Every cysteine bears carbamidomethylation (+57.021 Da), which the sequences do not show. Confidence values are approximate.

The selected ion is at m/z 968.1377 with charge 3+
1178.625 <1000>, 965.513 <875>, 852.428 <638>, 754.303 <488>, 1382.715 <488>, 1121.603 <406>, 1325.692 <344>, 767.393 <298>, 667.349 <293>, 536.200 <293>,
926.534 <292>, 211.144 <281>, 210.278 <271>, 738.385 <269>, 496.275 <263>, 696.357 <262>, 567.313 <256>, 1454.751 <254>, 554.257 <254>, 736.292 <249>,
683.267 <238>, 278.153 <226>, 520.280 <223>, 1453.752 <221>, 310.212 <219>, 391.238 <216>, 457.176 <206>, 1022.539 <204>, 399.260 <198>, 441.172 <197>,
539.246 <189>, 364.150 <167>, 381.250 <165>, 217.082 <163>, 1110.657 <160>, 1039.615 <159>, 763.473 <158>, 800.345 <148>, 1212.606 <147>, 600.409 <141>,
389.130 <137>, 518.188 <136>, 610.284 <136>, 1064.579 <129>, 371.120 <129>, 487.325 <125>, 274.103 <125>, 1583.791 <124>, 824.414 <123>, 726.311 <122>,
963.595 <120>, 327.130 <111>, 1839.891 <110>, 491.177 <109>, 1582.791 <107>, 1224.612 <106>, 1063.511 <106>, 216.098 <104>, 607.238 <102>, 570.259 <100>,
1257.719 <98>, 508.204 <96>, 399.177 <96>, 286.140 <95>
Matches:
- GDTDFFAPIVADAEAGFGGVLNAFELMK 0.99
PTMs: none
Molecular formula: C133H196N30O41S
Calculated mass: 2901.3895 Da
Precursor error: +0.6 ppm
Intensity explained: 68%
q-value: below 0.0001
Source protein: Isocitrate lyase (iclB, Q0K9J7)
Fragment ions: 211.144 (internal-PI); 217.082 (internal-DT); 274.103 (b3); 278.153 (y2); 286.140 (internal-VAD); 310.212 (internal-PIV); 364.150 (internal-TDF); 371.120 (b4-H2O); 381.250 (internal-APIV); 389.130 (b4); 391.238 (y3); 496.275 (internal-PIVAD); 508.204 (a5); 518.188 (b5-H2O); 520.280 (y4); 536.200 (b5); 567.313 (internal-PIVADA); 667.349 (y5); 683.267 (b6); 726.311 (a7); 736.292 (b7-H2O); 738.385 (y6); 754.303 (b7); 852.428 (y7); 965.513 (y8); 1063.511 (b10); 1064.579 (y9); 1121.603 (y10); 1178.625 (y11); 1325.692 (y12); 1382.715 (y13); 1453.752 (y14); 1454.751 (y14 iso1); 1582.791 (y15); 1583.791 (y15 iso1); 1839.891 (y18)

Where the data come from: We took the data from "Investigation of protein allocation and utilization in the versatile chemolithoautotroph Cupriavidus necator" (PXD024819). The sample was sourced from Cupriavidus necator H16. Sample details: strain: H16 (DSM 428); genome: GCA_000009285.2; material: whole cells; setting: chemostat steady state; medium: minimal medium, ammonium limitation (fructose carbon source); dilution rate: 0.25 per hour. The proteins had been digested by trypsin. These are HCD spectra acquired on Q Exactive HF.